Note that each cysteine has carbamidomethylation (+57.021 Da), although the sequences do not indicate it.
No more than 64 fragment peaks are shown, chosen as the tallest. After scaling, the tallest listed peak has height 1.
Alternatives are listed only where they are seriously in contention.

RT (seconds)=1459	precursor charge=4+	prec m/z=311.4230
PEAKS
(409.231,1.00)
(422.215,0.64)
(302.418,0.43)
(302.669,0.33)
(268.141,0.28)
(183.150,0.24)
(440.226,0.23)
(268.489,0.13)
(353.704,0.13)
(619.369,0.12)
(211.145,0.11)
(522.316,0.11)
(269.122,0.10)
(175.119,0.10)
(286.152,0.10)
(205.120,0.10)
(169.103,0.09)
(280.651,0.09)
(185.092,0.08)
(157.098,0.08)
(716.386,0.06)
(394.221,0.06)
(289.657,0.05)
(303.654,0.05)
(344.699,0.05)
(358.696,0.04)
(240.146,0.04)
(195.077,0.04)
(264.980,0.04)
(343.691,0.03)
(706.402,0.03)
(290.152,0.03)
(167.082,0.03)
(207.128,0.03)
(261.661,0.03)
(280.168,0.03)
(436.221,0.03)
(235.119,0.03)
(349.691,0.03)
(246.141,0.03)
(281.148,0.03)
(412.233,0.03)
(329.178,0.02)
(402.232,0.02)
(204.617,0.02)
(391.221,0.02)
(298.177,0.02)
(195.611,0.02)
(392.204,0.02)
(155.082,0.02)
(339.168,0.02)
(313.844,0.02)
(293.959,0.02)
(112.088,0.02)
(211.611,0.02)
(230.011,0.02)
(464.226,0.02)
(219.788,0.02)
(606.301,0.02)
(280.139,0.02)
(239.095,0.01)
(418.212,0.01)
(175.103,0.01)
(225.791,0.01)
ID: ERPGPSPLPHR
ID confidence: very strong, 99%
Modifications: none
Molecular formula: C54H87N19O15
Calculated monoisotopic mass: 1241.6629 Da
Error: -0.0 ppm
Source protein: U1 small nuclear ribonucleoprotein 70 kDa (SNRNP70, P08621)
Protein positions: 221-231
Precursor neutral mass: 1241.663 Da
Order not shown by the fragments: E1-R2, P3-G4, P9-H10
Peaks accounted for:
* 112.088 = imm. R-NH3
* 155.082 = internal PG
* 157.098 = internal PS-CO
* 167.082 = internal PS-H2O
* 175.119 = y1
* 183.150 = internal PL-CO
* 185.092 = internal PS
* 205.120 = y3^2
* 207.128 = y5^3
* 211.145 = internal PL
* 211.611 = b4-H2O^2
* 235.119 = internal PH
* 261.661 = y4^2
* 268.141 = b2-H2O
* 268.489 = y7^3
* 269.122 = b2-NH3
* 280.168 = internal SPL-H2O
* 286.152 = b2
* 298.177 = internal SPL
* 303.654 = b6-H2O^2
* 339.168 = internal PGPS
* 344.699 = y6-H2O^2
* 353.704 = y6^2
* 391.221 = y3-H2O
* 392.204 = y3-NH3
* 402.232 = y7^2
* 409.231 = y3
* 412.233 = a4
* 422.215 = b4-H2O
* 436.221 = internal PGPSP
* 440.226 = b4
* 522.316 = y4
* 606.301 = b6-H2O
* 619.369 = y5
* 706.402 = y6

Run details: The biological source of the sample is Homo sapiens. Fragment ions were generated by HCD.